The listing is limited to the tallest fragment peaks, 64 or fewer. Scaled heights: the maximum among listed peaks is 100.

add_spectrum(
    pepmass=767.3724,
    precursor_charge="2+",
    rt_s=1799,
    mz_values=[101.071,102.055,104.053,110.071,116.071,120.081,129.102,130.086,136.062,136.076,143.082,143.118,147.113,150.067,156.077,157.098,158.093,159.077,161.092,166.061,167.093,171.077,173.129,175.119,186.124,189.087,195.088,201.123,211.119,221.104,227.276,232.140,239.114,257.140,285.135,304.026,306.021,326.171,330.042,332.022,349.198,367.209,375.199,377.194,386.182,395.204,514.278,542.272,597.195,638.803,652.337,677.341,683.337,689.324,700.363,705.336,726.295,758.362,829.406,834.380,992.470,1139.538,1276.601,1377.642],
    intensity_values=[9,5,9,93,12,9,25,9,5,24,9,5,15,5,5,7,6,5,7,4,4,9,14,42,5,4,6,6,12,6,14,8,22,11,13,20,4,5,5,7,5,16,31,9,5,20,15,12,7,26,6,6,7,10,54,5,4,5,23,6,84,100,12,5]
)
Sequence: GVTHFYEPLDAER, probability 99%
Mods: none
Formula: C69H100N18O22
Precursor error: +2.8 ppm
Share of listed intensity explained: 78%
Cleavages seen: 8 of 12
Observed mass: 1532.730 Da
Residues whose order the peaks leave open: G1-V2, P8-D10, A11-E12
Identified fragments:
175.119,y1
375.199,y3
700.363,y6
829.406,y7
992.470,y8
1139.538,y9
1276.601,y10
638.803,y10 2+
1377.642,y11
689.324,y11 2+
157.098,b2
395.204,b4
542.272,b5
705.336,b6
834.380,b7
158.093,y1-NH3
683.337,y6-NH3
377.194,b4-H2O
129.102,a2
367.209,a4
514.278,a5
677.341,a6
758.362,parent-H2O 2+
173.129,VT-CO internal
201.123,VT internal
211.119,TH-CO internal
221.104,TH-H2O internal
239.114,TH internal
257.140,HF-CO internal
285.135,HF internal
326.171,PLD internal
386.182,THF internal
102.055,imm. E
110.071,imm. H
120.081,imm. F
136.076,imm. Y

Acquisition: The peptides result from digestion with trypsin. Fragment ions were generated by HCD.